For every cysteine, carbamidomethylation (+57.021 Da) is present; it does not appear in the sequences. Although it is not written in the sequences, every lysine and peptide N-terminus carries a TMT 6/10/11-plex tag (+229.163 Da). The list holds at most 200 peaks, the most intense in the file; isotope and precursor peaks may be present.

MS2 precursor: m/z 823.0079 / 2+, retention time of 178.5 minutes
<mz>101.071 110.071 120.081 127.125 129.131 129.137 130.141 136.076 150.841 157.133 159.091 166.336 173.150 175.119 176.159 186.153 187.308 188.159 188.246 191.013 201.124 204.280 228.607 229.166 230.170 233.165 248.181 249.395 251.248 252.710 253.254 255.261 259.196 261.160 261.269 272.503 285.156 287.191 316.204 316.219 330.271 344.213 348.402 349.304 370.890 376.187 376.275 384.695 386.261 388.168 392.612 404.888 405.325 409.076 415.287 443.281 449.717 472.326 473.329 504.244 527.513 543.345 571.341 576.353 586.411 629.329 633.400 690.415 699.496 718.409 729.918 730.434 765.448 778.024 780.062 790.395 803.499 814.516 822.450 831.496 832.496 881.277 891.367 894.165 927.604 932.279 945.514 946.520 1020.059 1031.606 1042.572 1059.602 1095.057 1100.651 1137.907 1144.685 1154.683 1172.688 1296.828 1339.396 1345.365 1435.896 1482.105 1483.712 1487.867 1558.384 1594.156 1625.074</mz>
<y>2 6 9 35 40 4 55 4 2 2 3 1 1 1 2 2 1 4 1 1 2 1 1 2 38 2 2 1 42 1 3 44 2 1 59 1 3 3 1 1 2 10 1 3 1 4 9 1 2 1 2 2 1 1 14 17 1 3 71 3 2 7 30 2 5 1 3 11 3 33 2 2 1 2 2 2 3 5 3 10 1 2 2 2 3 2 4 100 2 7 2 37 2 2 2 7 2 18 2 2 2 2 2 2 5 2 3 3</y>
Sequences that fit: {"GGVQFIDLIPK": "99%"}
Elemental formula: C72[13C]8H131N15[15N]2O19
Theoretical neutral mass: 1644.0016 Da
Precursor error: -0.2 ppm
Share of listed intensity explained: 69%
Bond coverage: 10 of 10
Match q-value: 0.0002
Protein match: Luciferin 4-monooxygenase (MGAL_10B089399, A0A8B6FHM2)
Residues: 551-561
Taxon: Mytilus galloprovincialis
Precursor neutral mass: 1644.001 Da
Residues whose order the peaks leave open: none
Marked peaks: b7+ = 946.520; y2+ = 473.329; reporter ion = 130.141; reporter ion = 129.131; whole tag = 230.170; b8+ = 1059.602; reporter ion = 127.125; b5+ = 718.409; b4+ = 571.341; b9+ = 1172.688; b3+ = 443.281; a3+ = 415.287; a5+ = 690.415; b6+ = 831.496; b2+ = 344.213; y1+ = 376.275; immonium F = 120.081; a9+ = 1144.685; a8+ = 1031.606; a4+ = 543.345; y3+ = 586.411; y5+ = 814.516; internal FID = 376.187; reporter ion = 129.137; a6+ = 803.499; internal QFID = 504.244; y4+ = 699.496; internal GVQ = 285.156; b1+ = 287.191; y6+ = 927.604; b8-NH3+ = 1042.572; a1+ = 259.196; immonium Q = 101.071; b9-H2O+ = 1154.683; internal FI-CO = 233.165; a2+ = 316.219; internal FI = 261.160; b6+ isotope = 832.496

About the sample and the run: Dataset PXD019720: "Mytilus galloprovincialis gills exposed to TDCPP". Derived from Mytilus galloprovincialis. Recorded for this sample: run type: fraction series; material: gills; mixed conditions: control, solvent control (acetone) and TDCPP 10 µg/L at 7 and 28 days; extract: high pH reversed-phase peptide fraction; fraction: fraction 7. Proteins were proteolysed with trypsin. Acquired on LTQ Orbitrap Elite.